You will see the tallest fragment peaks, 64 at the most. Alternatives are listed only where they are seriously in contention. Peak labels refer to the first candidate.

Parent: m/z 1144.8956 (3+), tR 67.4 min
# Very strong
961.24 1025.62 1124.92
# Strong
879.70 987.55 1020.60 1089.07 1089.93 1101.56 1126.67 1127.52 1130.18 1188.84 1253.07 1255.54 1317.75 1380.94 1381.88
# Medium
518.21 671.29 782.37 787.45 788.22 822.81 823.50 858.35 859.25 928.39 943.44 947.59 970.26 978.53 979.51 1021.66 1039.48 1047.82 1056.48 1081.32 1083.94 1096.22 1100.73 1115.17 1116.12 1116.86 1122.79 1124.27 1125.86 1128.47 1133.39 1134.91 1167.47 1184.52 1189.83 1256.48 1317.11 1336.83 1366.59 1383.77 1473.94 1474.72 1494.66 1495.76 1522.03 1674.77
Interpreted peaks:
671.29: y6
928.39: y8
1056.48: y9
1184.52: y10
1255.54: y11
1383.77: y12
1674.77: y14
1522.03: y26 2+
987.55: b9
787.45: b14 2+
822.81: b15 2+
879.70: b16 2+
961.24: b17 2+
1089.07: b19 2+
1188.84: b21 2+
1253.07: b22 2+
1317.11: b23 2+
1380.94: b24 2+
1473.94: b26 2+
782.37: y7-NH3
1039.48: y9-NH3
1167.47: y10-NH3
1366.59: y12-NH3
1494.66: y13-NH3
1124.92: y19 2+ or b20 2+
1256.48: y11 iso1
1495.76: y13-NH3 iso1
Leading candidate: GGFQPLHLHPVNFEALYQQAQQEQGQHTTQ selected as M+1
Probability: 0.80
Other candidates: n/a

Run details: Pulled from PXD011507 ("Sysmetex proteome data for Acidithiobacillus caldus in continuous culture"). Organism: Acidithiobacillus caldus. Proteins were cut into peptides with trypsin. Acquisition details: instrument LTQ Orbitrap Elite, fragmentation CID. Fragment tolerance: 0.5 m/z.